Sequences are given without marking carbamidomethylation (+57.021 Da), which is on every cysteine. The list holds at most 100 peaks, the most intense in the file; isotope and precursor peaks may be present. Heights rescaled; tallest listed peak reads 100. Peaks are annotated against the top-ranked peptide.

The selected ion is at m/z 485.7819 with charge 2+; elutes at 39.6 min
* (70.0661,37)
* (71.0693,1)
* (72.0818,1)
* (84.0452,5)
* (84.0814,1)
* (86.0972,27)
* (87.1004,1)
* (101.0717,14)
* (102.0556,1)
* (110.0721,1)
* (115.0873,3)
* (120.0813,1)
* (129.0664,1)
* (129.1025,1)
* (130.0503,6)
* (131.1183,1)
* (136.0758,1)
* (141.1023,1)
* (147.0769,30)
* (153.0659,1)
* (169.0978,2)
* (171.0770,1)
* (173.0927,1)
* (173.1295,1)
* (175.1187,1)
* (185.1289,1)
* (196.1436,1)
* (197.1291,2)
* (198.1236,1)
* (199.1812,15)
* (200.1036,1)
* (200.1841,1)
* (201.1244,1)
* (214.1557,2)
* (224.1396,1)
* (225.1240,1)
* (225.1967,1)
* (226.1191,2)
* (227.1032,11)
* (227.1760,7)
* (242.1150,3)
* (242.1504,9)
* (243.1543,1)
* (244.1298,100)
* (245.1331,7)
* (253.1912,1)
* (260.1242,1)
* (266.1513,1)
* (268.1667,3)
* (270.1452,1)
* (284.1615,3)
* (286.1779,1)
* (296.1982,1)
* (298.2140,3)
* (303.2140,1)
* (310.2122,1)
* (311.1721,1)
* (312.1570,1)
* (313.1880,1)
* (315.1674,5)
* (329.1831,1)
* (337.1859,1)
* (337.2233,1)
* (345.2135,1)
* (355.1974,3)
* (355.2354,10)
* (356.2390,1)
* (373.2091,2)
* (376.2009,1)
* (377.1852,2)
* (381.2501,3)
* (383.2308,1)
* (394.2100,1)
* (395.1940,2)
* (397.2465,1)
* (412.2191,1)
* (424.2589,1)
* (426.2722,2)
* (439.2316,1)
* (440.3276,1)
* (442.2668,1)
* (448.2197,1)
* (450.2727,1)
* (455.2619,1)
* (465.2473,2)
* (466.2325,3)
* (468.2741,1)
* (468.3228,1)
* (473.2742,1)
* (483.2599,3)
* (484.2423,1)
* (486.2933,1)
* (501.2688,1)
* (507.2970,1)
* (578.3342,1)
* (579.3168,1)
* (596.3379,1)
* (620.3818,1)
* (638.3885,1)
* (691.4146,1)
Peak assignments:
* 147.08 = y1
* 244.13 = y2
* 315.17 = y3
* 227.18 = b2
* 355.24 = b3
* 468.32 = b4
* 129.07 = y1-H2O
* 130.05 = y1-NH3
* 226.12 = y2-H2O
* 227.10 = y2-NH3
* 337.22 = b3-H2O
* 638.39 = b6-H2O
* 199.18 = a2
* 440.33 = a4
* 141.10 = int. AP-CO
* 169.10 = int. AP
* 173.09 = int. TA
* 173.13 = int. LS-CO
* 201.12 = int. LS
* 214.16 = int. LQ-CO
* 242.12 = int. STA-H2O
* 242.15 = int. LQ
* 260.12 = int. STA
* 270.15 = int. TAP
* 311.17 = int. QLS-H2O
* 329.18 = int. QLS
* 373.21 = int. LSTA
* 442.27 = int. LQLS
* 70.07 = immonium P
* 84.05 = immonium Q-NH3
* 86.10 = immonium L/I
* 101.07 = immonium Q
* 71.07 = immonium P+i
* 87.10 = immonium L/I+i
* 200.18 = a2+i
* 243.15 = int. LQ+i
* 245.13 = y2+i
* 356.24 = b3+i
Best candidate: LLQLSTAPQ
Certainty: 99%
Mods: none | Formula: C43H75N11O14 | Monoisotopic mass: 969.5495 Da | Precursor error: -0.3 ppm | Intensity explained: 81% | Bond coverage: 6 of 8 | Protein match: Maintenance of ploidy protein mob2 (FUG_LOCUS145535, A0A2H3FEI9) | Location: 338-346 | Species: Gibberella zeae | Precursor neutral mass: 969.549 Da

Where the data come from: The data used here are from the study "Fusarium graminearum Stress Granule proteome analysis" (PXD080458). Organism: Fusarium graminearum. Sample details: extract: stress granule-enriched fraction. Enzyme used for proteolysis: trypsin. The peptides were measured on Q Exactive.